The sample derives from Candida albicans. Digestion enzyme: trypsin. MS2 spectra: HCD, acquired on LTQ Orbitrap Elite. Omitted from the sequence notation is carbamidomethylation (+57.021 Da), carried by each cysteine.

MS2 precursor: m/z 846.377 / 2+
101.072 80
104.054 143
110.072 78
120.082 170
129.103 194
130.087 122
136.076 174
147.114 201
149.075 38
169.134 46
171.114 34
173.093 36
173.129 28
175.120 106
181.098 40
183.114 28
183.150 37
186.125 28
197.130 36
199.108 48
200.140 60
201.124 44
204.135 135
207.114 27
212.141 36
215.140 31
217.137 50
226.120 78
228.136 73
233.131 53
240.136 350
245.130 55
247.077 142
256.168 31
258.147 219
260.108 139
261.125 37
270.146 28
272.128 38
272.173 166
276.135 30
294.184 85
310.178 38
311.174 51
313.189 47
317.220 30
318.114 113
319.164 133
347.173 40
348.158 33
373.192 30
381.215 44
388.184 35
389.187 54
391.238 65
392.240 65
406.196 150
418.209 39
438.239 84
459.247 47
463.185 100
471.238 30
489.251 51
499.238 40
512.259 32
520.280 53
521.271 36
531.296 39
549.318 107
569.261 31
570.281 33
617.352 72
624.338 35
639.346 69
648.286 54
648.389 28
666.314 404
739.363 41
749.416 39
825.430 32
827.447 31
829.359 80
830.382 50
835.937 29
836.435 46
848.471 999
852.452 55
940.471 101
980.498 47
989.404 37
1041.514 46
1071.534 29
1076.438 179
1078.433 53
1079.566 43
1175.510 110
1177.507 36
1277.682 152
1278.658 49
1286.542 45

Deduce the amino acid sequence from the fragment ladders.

The 2+ precursor at m/z 846.377 corresponds to a neutral mass of 1690.739 Da.

The y-ion series, read from the C-terminus, with a start of 19.018 (water plus a proton):
y1 147.114: +128.096 = K
y2 204.135: +57.021 = G
y3 319.164: +115.029 = tentatively D
y4 406.196: +87.032 = S
y5 569.261: +163.065 = Y
y6 666.314: +97.053 = P
y8 989.404: +323.090 = possibly C(+57.02) + Y
y9 1076.438: +87.034 = S
y10 1175.510: +99.072 = V
Subtract the last y ion from the whole peptide (MH+): 516.24 = unidentified residues

b ions read from the N-terminal end; the starting point is a proton (1.007):
b 258.147: +257.140 = possibly E + K, or R + T
b 389.187: +131.040 = M

b 389.187 plus y 1175.510 differs from the neutral mass plus two protons by 128.06 = Q

Sequence with mass gaps: [257.140 Da]MQVS[323.090 Da]PYS[115.029 Da]GK.

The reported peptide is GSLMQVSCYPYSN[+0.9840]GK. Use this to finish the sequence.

GSL weighs 257.138, for the gap of 257.140.
C[+57.0215]Y weighs 323.094, for the gap of 323.090.
N[+0.9840] weighs 115.027, for the gap of 115.029.
Whole peptide: calculated 1690.733 Da, measured 1690.739.

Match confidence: 99%
Ions assigned:
y1: 147.114
y2: 204.135
y3: 319.164
y4: 406.196
y5: 569.261
y6: 666.314
y8: 989.404
y9: 1076.438
y10: 1175.510
b3: 258.147
b4: 389.187
y1-H2O: 129.103
y1-NH3: 130.087
y2-H2O: 186.125
y4-H2O: 388.184
b3-H2O: 240.136
b5-H2O: 499.238
PYS internal: 348.158
LMQ internal: 373.192
PYSN[+0.9840] internal: 463.185
imm(Q): 101.072
imm(M): 104.054
imm(Y): 136.076